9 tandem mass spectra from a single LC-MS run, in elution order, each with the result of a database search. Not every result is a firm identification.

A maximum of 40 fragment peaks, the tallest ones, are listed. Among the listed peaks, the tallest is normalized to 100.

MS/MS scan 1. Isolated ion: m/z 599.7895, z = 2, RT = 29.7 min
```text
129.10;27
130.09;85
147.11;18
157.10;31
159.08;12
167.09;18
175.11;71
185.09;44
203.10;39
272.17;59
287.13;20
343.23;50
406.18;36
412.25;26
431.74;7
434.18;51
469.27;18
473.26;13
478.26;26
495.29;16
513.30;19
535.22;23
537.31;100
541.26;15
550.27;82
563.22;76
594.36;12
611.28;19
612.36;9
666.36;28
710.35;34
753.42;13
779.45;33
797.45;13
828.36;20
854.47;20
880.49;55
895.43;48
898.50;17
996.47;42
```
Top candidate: TTTGQVTS[Phospho]PVK (prob. 98%)
Elemental formula: C47H84N13O21P; Calculated mass: 1197.5642 Da; Intensity explained: 43%; Neutral mass: 1197.564 Da; Order not shown by the fragments: G4-Q5, T7-S8, P9-V10
Fragment annotation: y(1)-17 = 130.09; a(2) = 175.11; y(3) = 343.23; y(8) = 895.43; b(2)-18 = 185.09; y(9) = 996.47; b(2) = 203.10; y(6) = 710.35; y(1)-18 = 129.10; y(4)-98 = 412.25; internal TGQ = 287.13; y(5)-98 = 513.30; y(5) = 611.28; y(1) = 147.11; y(9)-98 = 898.50; y(8)-98 = 797.45; y(6)-98 = 612.36

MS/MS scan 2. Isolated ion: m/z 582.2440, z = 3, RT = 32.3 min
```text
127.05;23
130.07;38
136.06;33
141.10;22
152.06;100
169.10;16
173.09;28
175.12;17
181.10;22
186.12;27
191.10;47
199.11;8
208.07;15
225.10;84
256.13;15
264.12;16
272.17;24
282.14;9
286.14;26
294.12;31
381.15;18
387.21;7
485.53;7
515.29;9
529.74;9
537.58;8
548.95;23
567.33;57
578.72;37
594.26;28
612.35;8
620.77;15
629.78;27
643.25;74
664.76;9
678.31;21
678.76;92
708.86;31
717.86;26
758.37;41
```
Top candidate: SHSS[Phospho]PSLHQDEAPTTA (prob. 40%); or SHS[Phospho]SPSLHQDEAPTTA (prob. 40%); or SHSSPS[Phospho]LHQDEAPTTA (prob. 10%)
Neutral mass: 1743.710 Da
Fragment annotation, assuming the first: b(12)(2+) = 678.76; b(2) = 225.10; b(11)(2+) = 643.25; y(2) = 191.10; b(10)(2+) = 578.72; b(3)-18 = 294.12; b(11)-98(2+) = 594.26; y(2)-18 = 173.09; b(12)-98(2+) = 629.78; internal AP-28 = 141.10; internal PT-18 = 181.10; b(7)-98 = 678.31; b(4)-98 = 381.15; internal AP = 169.10; b(10)-98(2+) = 529.74; internal PT = 199.11

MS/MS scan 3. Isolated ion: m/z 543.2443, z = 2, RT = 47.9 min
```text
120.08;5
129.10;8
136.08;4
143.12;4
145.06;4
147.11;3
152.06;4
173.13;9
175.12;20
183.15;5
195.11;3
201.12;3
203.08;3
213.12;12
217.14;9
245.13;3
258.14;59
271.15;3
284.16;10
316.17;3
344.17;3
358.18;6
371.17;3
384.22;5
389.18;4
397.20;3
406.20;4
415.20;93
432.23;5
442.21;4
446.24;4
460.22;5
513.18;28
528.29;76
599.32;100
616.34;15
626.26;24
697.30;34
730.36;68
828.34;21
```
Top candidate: SGLMALGNS[Phospho]R (prob. 99%)
Elemental formula: C40H73N14O17PS; Calculated mass: 1084.4736 Da; Intensity explained: 84%; Neutral mass: 1084.474 Da; Order not shown by the fragments: S1-G2, G7-S9
Fragment annotation: y(6)-98 = 599.32; y(4)-98 = 415.20; y(5)-98 = 528.29; y(7)-98 = 730.36; b(3) = 258.14; y(6) = 697.30; y(4) = 513.18; y(5) = 626.26; y(7) = 828.34; y(1) = 175.12; internal LM-28 = 217.14; y(3)-98 = 358.18; b(5) = 460.22; a(5) = 432.23; b(2) = 145.06; b(4) = 389.18; b(5)-18 = 442.21; internal MA = 203.08; b(4)-18 = 371.17; internal LM = 245.13; internal LMA = 316.17

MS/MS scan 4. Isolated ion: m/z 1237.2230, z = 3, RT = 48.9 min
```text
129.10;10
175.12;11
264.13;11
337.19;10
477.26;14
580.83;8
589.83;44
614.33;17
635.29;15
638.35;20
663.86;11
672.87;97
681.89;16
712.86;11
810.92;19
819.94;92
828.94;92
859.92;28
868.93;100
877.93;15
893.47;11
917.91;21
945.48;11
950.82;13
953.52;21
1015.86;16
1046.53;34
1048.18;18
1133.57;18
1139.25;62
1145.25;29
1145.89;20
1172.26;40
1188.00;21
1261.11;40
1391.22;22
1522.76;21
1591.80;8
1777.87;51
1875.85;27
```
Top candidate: WGQPPS[Phospho]PTPVPRPPDADPNT[Phospho]PS[Phospho]PKPLEGRPER (prob. 45%); or WGQPPSPT[Phospho]PVPRPPDADPNT[Phospho]PS[Phospho]PKPLEGRPER (prob. 10%)
Neutral mass: 3708.647 Da
Fragment annotation, assuming the first: y(15)-98(2+) = 868.93; y(12)-98(2+) = 672.87; b(17)-98 = 1777.87; y(10)(2+) = 589.83; b(17) = 1875.85; y(15)(2+) = 917.91; y(8) = 953.52; y(5) = 614.33; b(6)-98 = 635.29; y(8)(2+) = 477.26; y(12)-18(2+) = 712.86; y(1) = 175.12; b(15)-98 = 1591.80; y(10)-18(2+) = 580.83

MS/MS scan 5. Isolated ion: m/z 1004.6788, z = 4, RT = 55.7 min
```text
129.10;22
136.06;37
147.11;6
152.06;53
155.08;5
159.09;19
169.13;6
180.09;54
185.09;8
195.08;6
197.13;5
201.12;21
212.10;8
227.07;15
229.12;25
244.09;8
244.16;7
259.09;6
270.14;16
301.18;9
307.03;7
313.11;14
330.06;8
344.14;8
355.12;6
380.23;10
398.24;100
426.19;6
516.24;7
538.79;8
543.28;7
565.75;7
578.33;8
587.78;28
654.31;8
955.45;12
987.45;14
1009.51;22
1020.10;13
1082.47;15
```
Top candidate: VEDQSIWPSMDDDEEESGAKVDS[Phospho]PLPSDKAPT[Phospho]PPGK selected as M+2 (prob. 20%); or VEDQSIWPS[Phospho]MDDDEEESGAKVDSPLPSDKAPT[Phospho]PPGK selected as M+2 (prob. 10%); or VEDQS[Phospho]IWPSMDDDEEESGAKVDSPLPSDKAPT[Phospho]PPGK selected as M+2 (prob. 10%); or VEDQSIWPSMDDDEEES[Phospho]GAKVDSPLPSDKAPT[Phospho]PPGK selected as M+2 (prob. 5%)
Neutral mass: 4014.686 Da (M+2 peak)
Fragment annotation, assuming the first: y(4) = 398.24; y(11)(2+) = 587.78; b(2) = 229.12; y(1)-18 = 129.10; a(2) = 201.12; immonium W = 159.09; b(8) = 955.45; y(4)-18 = 380.23; y(3) = 301.18; b(3) = 344.14; y(11)-98(2+) = 538.79; y(6)-98 = 578.33; b(6)-18 = 654.31; y(1) = 147.11

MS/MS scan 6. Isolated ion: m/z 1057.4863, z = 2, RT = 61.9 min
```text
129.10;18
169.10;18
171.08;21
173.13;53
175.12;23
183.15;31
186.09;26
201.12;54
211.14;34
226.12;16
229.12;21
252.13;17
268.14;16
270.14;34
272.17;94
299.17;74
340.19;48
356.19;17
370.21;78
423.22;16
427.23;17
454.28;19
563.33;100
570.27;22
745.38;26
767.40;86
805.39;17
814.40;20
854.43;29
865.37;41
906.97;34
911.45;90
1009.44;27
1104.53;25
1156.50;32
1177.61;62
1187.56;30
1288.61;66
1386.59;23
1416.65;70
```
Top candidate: SLSTPLETEFGSPSELS[Phospho]PR (prob. 99%)
Elemental formula: C88H141N22O36P; Calculated mass: 2112.9616 Da; Intensity explained: 51%; Neutral mass: 2112.958 Da; Order not shown by the fragments: S1-L2, S3-E7, T8-E9, G11-S17
Fragment annotation: y(2) = 272.17; y(9)-98 = 911.45; y(7)-98 = 767.40; y(12)-98 = 1288.61; b(2) = 201.12; a(2) = 173.13; internal PLE = 340.19; internal PL = 211.14; b(3)-18 = 270.14; y(10) = 1156.50; internal PL-28 = 183.15; y(11)-98 = 1187.56; y(9) = 1009.44; y(1) = 175.12; y(12) = 1386.59; internal PLETE = 570.27; y(15)-98(2+) = 814.40; y(4)-98 = 454.28

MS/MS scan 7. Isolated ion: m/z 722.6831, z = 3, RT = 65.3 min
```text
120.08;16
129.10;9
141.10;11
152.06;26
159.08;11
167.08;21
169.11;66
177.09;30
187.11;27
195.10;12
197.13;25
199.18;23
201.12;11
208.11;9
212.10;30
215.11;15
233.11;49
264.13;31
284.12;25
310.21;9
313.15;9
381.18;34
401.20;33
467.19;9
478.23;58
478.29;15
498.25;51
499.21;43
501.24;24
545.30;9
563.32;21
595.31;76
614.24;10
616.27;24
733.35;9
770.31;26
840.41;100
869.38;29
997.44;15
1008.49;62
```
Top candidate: ILDPNTGEPAPVLSS[Phospho]PPPADV (prob. 65%); or ILDPNTGEPAPVLS[Phospho]SPPPADV (prob. 20%)
Neutral mass: 2165.027 Da
Fragment annotation, assuming the first: b(8) = 840.41; y(6) = 595.31; b(10) = 1008.49; internal PPPAD = 478.23; y(5) = 498.25; y(2) = 233.11; internal PNTGE = 499.21; internal PPAD = 381.18; y(4) = 401.20; internal GEP = 284.12; a(2) = 199.18; internal PNT = 313.15; internal PVL = 310.21; internal VLSS[Phospho] = 467.19

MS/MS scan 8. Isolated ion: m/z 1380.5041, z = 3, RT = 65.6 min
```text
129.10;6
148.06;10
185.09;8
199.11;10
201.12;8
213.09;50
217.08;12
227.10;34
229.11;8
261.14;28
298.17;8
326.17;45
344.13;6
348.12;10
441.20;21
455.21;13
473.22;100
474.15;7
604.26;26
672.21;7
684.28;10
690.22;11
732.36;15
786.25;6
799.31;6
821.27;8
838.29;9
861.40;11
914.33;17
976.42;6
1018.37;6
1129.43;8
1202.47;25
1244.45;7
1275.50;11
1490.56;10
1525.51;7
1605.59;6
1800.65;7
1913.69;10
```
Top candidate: SEMMNNMGGDEDVDLPEVDGADDDSQDS[Phospho]DDEKMPDLE (prob. 80%); or SEMMNNMGGDEDVDLPEVDGADDDS[Phospho]QDSDDEKMPDLE (prob. 10%)
Neutral mass: 4138.490 Da
Fragment annotation, assuming the first: y(4) = 473.22; internal PD = 213.09; internal DLP = 326.17; internal PE = 227.10; y(2) = 261.14; y(5) = 604.26; y(22)-98(2+) = 1202.47; internal PEVD = 441.20; y(6) = 732.36; y(4)-18 = 455.21; b(2) = 217.08; y(7) = 861.40; y(11)-98 = 1275.50; b(6)-17 = 690.22; internal PE-28 = 199.11; y(1) = 148.06; b(3) = 348.12; b(7) = 838.29; internal PD-28 = 185.09; b(7)-17 = 821.27; b(14) = 1525.51; internal MPD = 344.13; y(8) = 976.42

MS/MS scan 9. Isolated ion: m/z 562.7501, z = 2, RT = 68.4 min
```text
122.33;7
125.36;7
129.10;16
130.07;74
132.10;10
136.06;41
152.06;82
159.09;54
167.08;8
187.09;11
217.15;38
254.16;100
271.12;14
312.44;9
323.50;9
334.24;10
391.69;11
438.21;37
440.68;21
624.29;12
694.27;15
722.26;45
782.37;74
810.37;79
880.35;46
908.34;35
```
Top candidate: RPS[Phospho]DWWVV (prob. 99%)
Elemental formula: C50H70N13O15P; Calculated mass: 1123.4852 Da; Intensity explained: 53%; Neutral mass: 1123.486 Da; Order not shown by the fragments: R1-P2, S3-W5
Fragment annotation: b(2) = 254.16; b(6)-98 = 810.37; immonium W = 159.09; a(6) = 880.35; b(5) = 722.26; y(2) = 217.15; b(4)-98 = 438.21; b(6) = 908.34; a(5) = 694.27; b(5)-98 = 624.29

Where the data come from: The sample is from Homo sapiens. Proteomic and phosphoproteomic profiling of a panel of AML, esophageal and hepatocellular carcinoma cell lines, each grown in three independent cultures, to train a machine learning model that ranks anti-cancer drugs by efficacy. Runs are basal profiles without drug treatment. The peptides result from digestion with trypsin. Which instrument? Q Exactive Plus.